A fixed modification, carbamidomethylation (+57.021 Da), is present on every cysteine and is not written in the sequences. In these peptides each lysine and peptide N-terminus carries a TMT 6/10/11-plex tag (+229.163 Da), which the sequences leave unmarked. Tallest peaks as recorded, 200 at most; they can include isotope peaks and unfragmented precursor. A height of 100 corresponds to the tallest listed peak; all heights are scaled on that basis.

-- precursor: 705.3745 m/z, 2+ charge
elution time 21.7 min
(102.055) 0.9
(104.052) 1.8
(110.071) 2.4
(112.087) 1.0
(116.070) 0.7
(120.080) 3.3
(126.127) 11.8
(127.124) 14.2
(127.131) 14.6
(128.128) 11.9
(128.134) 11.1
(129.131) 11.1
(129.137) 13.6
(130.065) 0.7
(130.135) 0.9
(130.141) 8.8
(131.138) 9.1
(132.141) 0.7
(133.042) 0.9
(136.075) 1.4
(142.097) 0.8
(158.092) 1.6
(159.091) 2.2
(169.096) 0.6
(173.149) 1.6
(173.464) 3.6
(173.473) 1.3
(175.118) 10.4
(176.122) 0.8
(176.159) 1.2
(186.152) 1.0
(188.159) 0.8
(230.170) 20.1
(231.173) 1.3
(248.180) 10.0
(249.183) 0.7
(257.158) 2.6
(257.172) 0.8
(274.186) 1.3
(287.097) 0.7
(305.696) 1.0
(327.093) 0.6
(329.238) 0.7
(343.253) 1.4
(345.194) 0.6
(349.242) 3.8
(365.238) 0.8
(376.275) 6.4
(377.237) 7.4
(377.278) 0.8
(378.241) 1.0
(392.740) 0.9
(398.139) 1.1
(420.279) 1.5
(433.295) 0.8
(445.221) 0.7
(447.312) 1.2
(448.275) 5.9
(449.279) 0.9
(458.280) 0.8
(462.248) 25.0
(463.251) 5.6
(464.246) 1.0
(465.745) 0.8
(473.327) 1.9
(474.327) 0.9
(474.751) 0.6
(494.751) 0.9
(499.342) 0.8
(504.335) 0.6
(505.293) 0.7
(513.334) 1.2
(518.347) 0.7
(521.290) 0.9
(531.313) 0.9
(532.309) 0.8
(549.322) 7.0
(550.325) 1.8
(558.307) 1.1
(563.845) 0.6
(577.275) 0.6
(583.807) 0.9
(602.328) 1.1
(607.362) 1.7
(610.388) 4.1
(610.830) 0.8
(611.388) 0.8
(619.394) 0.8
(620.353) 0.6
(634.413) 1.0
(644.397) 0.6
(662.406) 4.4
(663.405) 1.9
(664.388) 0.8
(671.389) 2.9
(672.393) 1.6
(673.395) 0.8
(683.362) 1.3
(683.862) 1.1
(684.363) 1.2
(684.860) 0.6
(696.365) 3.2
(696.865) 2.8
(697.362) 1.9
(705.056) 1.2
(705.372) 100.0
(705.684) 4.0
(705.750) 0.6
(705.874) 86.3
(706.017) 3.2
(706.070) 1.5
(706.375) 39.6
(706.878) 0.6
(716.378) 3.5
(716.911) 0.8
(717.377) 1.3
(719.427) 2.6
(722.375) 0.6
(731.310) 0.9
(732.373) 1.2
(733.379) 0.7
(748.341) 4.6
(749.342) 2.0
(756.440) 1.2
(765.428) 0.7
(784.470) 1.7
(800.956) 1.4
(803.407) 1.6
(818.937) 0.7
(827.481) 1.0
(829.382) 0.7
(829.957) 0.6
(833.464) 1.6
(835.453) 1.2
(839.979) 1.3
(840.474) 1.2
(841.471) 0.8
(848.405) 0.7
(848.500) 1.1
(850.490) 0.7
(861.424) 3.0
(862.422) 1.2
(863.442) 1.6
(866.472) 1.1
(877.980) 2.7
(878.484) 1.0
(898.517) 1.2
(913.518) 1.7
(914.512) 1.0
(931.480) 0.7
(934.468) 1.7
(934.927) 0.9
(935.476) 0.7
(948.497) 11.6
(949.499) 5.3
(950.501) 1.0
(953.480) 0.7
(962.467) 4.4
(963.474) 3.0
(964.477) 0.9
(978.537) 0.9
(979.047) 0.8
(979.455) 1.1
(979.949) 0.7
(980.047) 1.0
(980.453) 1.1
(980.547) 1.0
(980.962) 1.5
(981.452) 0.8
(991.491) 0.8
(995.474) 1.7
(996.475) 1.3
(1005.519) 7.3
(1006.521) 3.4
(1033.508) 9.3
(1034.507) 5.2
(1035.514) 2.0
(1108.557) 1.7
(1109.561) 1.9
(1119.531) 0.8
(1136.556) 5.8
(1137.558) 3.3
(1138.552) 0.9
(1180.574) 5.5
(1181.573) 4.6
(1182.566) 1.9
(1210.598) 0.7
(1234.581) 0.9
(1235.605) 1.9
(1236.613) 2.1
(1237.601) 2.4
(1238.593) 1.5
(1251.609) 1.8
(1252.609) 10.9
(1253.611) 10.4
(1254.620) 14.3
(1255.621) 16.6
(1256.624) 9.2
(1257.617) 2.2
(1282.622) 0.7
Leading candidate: FATIGNDGMVR
ID confidence: secure
Alternative assignments: none in contention
Modified residues: only the fixed ones; Elemental formula: C58[13C]4H101N16[15N]O18S; Calculated mass: 1408.7336 Da; Cleavages seen: 10 of 10; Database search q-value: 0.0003; Protein's organism: Chaetomium thermophilum; Measured neutral mass: 1408.734 Da
Fragment matches: 175.118 = y1, 274.186 = y2, 462.248 = y4, 577.275 = y5, 748.341 = y7, 861.424 = y8, 962.467 = y9, 1033.508 = y10, 377.237 = b1, 448.275 = b2, 549.322 = b3, 662.406 = b4, 719.427 = b5, 833.464 = b6, 948.497 = b7, 1005.519 = b8, 1136.556 = b9, 158.092 = y1-NH3, 257.158 = y2-NH3, 445.221 = y4-NH3, 731.310 = y7-NH3, 531.313 = b3-H2O, 644.397 = b4-H2O, 1119.531 = b9-NH3, 349.242 = a1, 420.279 = a2, 634.413 = a4, 1108.557 = a9, 696.365 = parent-H2O++, 705.372 = parent++, 287.097 = internal-GND, 104.052 = immonium M, 112.087 = immonium R-NH3, 120.080 = immonium F, 230.170 = tag ion, 126.127 = tag reporter, 127.124 = tag reporter, 127.131 = tag reporter, 128.128 = tag reporter, 128.134 = tag reporter, 129.131 = tag reporter, 129.137 = tag reporter, 130.135 = tag reporter, 130.141 = tag reporter, 131.138 = tag reporter, 132.141 = tag reporter iso1, 176.122 = y1 iso1, 231.173 = tag ion iso1, 378.241 = b1 iso1, 449.279 = b2 iso1, 463.251 = y4 iso1, 550.325 = b3 iso1, 663.405 = b4 iso1, 696.865 = parent-H2O++ iso1, 697.362 = parent-H2O++ iso2, 705.874 = parent++ iso1, 706.375 = parent++ iso2, 706.878 = parent++ iso3, 749.342 = y7 iso1, 862.422 = y8 iso1, 949.499 = b7 iso1, 950.501 = b7 iso2, 963.474 = y9 iso1, 964.477 = y9 iso2, 1006.521 = b8 iso1, 1034.507 = y10 iso1, 1035.514 = y10 iso2, 1109.561 = a9 iso1, 1137.558 = b9 iso1, 1138.552 = b9 iso2

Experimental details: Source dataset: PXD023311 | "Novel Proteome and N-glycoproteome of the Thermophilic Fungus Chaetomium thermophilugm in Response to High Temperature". The sample originates from Thermochaetoides thermophila. The sample: strain: CGMCC 3.17990; material: mycelium; medium: CCM medium; time: 3 days growth; temperature: 30, 50 and 55 °C mixed in one TMT set; fraction: 12. Cleaved with trypsin. Instrument and fragmentation method: Q Exactive Plus, HCD.